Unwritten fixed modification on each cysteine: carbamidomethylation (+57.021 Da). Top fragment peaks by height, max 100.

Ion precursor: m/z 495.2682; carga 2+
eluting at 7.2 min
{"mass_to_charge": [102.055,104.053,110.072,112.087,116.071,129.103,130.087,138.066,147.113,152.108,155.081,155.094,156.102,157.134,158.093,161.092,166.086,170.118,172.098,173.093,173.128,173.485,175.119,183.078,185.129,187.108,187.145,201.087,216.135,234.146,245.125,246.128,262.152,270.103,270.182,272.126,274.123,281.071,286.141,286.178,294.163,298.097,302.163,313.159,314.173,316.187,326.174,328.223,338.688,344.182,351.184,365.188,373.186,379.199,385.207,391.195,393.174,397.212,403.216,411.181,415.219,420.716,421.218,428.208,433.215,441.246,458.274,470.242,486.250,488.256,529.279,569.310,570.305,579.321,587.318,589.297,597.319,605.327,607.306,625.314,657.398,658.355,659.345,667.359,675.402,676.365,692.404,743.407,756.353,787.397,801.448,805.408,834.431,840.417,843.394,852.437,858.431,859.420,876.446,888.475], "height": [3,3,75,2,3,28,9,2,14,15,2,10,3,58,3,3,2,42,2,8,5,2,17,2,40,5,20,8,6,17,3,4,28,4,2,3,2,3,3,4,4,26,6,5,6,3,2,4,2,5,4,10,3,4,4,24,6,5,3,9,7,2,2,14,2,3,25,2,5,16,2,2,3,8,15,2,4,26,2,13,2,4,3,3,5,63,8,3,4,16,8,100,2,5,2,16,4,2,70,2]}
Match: LAEAK[hydroxyisobutyryl]ESR (strong, 90%)
Mass error: +3.0 ppm
Share of listed intensity explained: 50%
Bond coverage: 7 of 7
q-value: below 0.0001
Stretches of unproven order: none
Peak identities: immonium E (102.055), immonium R-NH3 (112.087), a(2) (157.134), y(1)-NH3 (158.093), internal AE-CO (173.093), y(1) (175.119), internal AE-H2O (183.078), b(2) (185.129), internal AE (201.087), y(2)-NH3 (245.125), y(2) (262.152), internal AEA (272.126), a(3) (286.178), y(4)-H2O++ (294.163), b(3) (314.173), internal K[hydroxyisobutyryl]E-CO (316.187), internal K[hydroxyisobutyryl]E-H2O (326.174), y(5)++ (338.688), internal K[hydroxyisobutyryl]E (344.182), y(3)-H2O (373.186), b(4) (385.207), y(3) (391.195), internal EAK[hydroxyisobutyryl]-H2O (397.212), internal EAK[hydroxyisobutyryl] (415.219), y(4)-H2O (587.318), y(4) (605.327), y(5)-H2O (658.355), y(5) (676.365), y(6)-H2O (787.397), y(6) (805.408), y(7)-H2O (858.431), y(7)-NH3 (859.420), y(7) (876.446)

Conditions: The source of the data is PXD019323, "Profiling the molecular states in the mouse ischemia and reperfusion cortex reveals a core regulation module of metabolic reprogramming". organism=Mus musculus. Proteolysis: trypsin. Fragmentation by HCD; spectra measured on Q Exactive Plus.